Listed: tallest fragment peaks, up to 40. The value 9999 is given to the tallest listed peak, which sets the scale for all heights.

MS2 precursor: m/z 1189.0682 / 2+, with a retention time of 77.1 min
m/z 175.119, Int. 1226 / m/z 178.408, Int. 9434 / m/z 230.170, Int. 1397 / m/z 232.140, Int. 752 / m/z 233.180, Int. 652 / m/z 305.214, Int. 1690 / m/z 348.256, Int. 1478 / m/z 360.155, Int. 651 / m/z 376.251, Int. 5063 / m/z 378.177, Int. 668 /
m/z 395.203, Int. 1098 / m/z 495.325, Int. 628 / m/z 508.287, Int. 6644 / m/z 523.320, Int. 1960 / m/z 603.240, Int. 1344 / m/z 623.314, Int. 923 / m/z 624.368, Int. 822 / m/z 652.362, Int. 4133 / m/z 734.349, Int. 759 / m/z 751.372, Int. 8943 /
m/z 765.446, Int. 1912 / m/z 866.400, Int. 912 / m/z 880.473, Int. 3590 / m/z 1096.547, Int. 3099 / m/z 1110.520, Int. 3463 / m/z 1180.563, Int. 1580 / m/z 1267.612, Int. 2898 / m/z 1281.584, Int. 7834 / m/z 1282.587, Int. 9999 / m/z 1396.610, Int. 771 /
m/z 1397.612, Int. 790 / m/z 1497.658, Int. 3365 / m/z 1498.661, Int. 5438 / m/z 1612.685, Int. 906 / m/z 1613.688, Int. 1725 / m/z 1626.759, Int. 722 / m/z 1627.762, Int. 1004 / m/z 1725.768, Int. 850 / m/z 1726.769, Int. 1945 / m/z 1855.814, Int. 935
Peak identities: 175.12 [y1], 232.14 [y2], 395.20 [y3], 508.29 [y4], 623.31 [y5], 751.37 [y6], 866.40 [y7], 1110.52 [y9], 1281.58 [y11], 1396.61 [y12], 1497.66 [y13], 1612.69 [y14], 1725.77 [y15], 376.25 [b1], 523.32 [b2], 652.36 [b3], 765.45 [b4], 880.47 [b5], 1096.55 [b7], 1267.61 [b9], 1626.76 [b12], 378.18 [y3-NH3], 734.35 [y6-NH3], 348.26 [a1], 495.33 [a2], 624.37 [a3], 360.16 [internal PFD], 603.24 [internal PFDQD], 305.21 [tag ion], 1282.59 [y11 iso1], 1397.61 [y12 iso1], 1498.66 [y13 iso1], 1613.69 [y14 iso1], 1627.76 [b12 iso1]
Rank 1: (tmtpro)-AFELDTDGNPFDQDIYGR - almost certain
Chemical formula: C99[13C]7H154N24[15N]2O36
Precursor error: +1.0 ppm
Matched intensity: 85%
Protein: Serpin H1 (SERPINH1, P50454)
Protein positions: 356-373
Organism: Homo sapiens
Order not fixed by the main ion series: G8-N9, P10-F11

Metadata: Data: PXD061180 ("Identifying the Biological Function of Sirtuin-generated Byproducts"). The sample is from Homo sapiens. Conditions of this sample: strain: HCT116; material: cell lysate; extract: soluble fraction after 48-58 °C heat gradient; multiplexed treatments: water control, O-acetyl-ADP-ribose, ADP-ribose, nicotinamide, NAD, AMP (1 mM each). Enzyme: trypsin. Instrument: Orbitrap Fusion Lumos, HCD.